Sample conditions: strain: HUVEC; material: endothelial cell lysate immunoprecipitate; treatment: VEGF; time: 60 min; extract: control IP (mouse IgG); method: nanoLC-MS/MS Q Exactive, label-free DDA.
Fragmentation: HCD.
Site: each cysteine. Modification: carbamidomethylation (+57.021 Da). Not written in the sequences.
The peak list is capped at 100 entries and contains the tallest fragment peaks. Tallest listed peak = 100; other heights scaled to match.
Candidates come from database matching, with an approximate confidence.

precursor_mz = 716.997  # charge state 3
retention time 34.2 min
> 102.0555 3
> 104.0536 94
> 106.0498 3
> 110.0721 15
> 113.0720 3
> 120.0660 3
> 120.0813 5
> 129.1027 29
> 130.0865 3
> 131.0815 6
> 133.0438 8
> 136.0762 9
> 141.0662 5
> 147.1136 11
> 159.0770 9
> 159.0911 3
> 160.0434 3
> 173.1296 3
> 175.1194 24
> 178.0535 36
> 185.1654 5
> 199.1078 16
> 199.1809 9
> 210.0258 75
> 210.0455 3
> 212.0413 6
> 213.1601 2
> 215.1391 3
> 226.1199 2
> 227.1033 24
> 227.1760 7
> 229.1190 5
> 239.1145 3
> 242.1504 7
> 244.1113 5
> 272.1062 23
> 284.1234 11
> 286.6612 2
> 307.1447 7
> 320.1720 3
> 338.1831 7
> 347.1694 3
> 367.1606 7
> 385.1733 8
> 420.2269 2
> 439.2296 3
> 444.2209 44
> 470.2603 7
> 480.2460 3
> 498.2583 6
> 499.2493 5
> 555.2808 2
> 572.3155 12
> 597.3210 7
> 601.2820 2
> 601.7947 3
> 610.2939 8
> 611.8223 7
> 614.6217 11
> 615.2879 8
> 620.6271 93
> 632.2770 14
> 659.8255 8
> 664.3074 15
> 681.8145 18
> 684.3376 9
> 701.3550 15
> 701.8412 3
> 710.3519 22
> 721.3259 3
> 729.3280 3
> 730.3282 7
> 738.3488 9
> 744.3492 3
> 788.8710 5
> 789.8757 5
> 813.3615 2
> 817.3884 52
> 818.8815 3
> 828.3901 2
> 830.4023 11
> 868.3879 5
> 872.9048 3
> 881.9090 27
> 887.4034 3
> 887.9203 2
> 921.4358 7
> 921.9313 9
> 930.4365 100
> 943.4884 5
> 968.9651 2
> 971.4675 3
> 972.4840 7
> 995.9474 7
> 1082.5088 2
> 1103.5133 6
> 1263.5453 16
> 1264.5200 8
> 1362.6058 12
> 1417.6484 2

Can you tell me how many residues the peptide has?
Its length is 19 residues.

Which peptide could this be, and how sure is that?
GTMPEGTIVCCLEEKPGDR
Conf.: confident

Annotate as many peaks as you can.
102.0555 = E immonium; 104.0536 = M immonium; 131.0815 = a2; 133.0438 = C(cam) immonium; 141.0662 = b2-H2O; 159.0770 = b2; 175.1194 = y1; 185.1654 = int IV-CO; 199.1078 = int PE-CO; 213.1601 = int IV; 215.1391 = int TI; 227.1033 = int PE; 272.1062 = b3-H2O; 284.1234 = int PEG; 286.6612 = y5^2; 347.1694 = y3; 385.1733 = int PEGT; 444.2209 = y4; 498.2583 = int PEGTI; 555.2808 = y5-NH3; 572.3155 = y5; 597.3210 = int PEGTIV; 620.6271 = y16^3; 632.2770 = y10^2; 664.3074 = y17^3; 681.8145 = y11^2; 684.3376 = y6-NH3; 701.3550 = y6; 738.3488 = y12^2; 788.8710 = y13^2; 813.3615 = y7-NH3; 817.3884 = y14^2; 830.4023 = y7; 872.9048 = y15-H2O^2; 881.9090 = y15^2; 921.4358 = y16-H2O^2; 921.9313 = y16-NH3^2; 930.4365 = b17^2; 943.4884 = y8; 995.9474 = y17^2; 1103.5133 = y9; 1263.5453 = y10; 1362.6058 = y11